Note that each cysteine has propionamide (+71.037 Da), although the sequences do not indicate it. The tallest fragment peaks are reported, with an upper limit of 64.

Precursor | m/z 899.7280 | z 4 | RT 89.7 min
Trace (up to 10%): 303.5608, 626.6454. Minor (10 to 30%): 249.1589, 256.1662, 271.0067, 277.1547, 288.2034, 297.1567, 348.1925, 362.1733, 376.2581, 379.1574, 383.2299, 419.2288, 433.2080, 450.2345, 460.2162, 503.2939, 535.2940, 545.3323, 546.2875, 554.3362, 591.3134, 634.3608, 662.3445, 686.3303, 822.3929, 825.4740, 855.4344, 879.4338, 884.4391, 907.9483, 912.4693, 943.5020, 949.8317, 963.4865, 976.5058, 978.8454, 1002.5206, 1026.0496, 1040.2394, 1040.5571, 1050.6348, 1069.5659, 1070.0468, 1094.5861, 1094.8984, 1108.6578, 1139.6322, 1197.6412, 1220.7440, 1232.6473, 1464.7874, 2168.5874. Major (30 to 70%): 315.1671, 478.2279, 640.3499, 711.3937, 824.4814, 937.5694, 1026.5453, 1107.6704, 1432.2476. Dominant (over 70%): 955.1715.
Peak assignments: y2+ +LR at 288.2034 | y4+ +TN at 503.2939 | y5+ +H at 640.3499 | y6+ +A at 711.3937 | y7+ +L at 824.4814 | y8+ +I at 937.5694 | y9+ +I at 1050.6348 | y10+ +G at 1107.6704 | y10++ at 554.3362 | y11+ +L at 1220.7440 | y17++ at 976.5058 | y18++ +V at 1026.0496 | y20++ +KV at 1139.6322 | y22++ +AD at 1232.6473 | y27++ at 1432.2476 | y27+++ at 955.1715 | y28+++ +A at 978.8454 | y29+++ +A at 1002.5206 | y30+++ +I at 1040.2394 | y31+++ +Y at 1094.5861 | b4+ at 315.1671 | b5+ +Y at 478.2279 | b6+ +I at 591.3134 | b7+ +A at 662.3445 | y10-H2O++ at 545.3323 | b4-H2O+ at 297.1567 | b5-H2O+ at 460.2162 | a5+ at 450.2345 | YI-CO internal at 249.1589 | IAA internal at 256.1662 | YI internal at 277.1547 | AYI internal at 348.1925 | AYIA internal at 419.2288 | y18++ 13C at 1026.5453
Proposed sequence: SGVAYIAAPSGSAADKVVIEACDELGIILAHTNLR
Reliability: firm, 99%
Other possibilities: -
Chemical formula: C157H259N43O51S
Precursor mass error: +3.1 ppm
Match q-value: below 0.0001
From protein: Bifunctional purine biosynthesis protein ATIC (ATIC, Q0VCK0)
Location: 554-588
Neutral mass: 3594.883 Da

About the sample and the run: Sample species: Bos taurus. Conditions of this sample: strain: German Holstein; material: kidney cortex and medulla; medium: total mixed ration, 15% crude protein. The protease used was trypsin. Run on Q Exactive HF.